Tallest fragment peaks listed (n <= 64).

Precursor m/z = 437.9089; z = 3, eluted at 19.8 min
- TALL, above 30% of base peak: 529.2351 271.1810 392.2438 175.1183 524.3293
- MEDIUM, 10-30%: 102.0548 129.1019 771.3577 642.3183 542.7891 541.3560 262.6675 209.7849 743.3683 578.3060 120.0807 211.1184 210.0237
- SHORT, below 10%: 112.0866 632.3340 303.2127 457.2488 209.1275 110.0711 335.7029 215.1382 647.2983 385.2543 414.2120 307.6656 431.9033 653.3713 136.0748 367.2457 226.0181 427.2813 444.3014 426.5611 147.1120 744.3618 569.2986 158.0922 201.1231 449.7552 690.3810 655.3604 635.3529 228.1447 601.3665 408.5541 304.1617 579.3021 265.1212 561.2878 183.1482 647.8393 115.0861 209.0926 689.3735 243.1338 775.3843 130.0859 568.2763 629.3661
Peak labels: imm. E 102.0548; imm. R-NH3 112.0866; y1-NH3 158.0922; y1 175.1183; b2-NH3 211.1184; internal-IE-CO 215.1382; b2 228.1447; internal-IE 243.1338; y4-NH3²⁺ 262.6675; b5²⁺ 265.1212; y4²⁺ 271.1810; y5²⁺ 335.7029; internal-PLR 367.2457; y6²⁺ 392.2438; b4 414.2120; prec-H2O³⁺ 431.9033; y3 444.3014; y7²⁺ 449.7552; y4-NH3 524.3293; b5 529.2351; y4 541.3560; y9²⁺ 542.7891; b10²⁺ 569.2986; b6 642.3183; y5-NH3 653.3713; a7 743.3683; b7 771.3577
Top candidate: ARGEDIEPLRR
Assignment confidence: 99%
Modifications: none
Formula: C54H94N20O18
Theoretical neutral mass: 1310.7055 Da
Matched intensity: 72%
Measured neutral mass: 1310.705 Da
Order taken from the database: A1-R2, G3-E4, L9-R10

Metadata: For digestion, trypsin was used. Acquisition instrument: Q Exactive HF.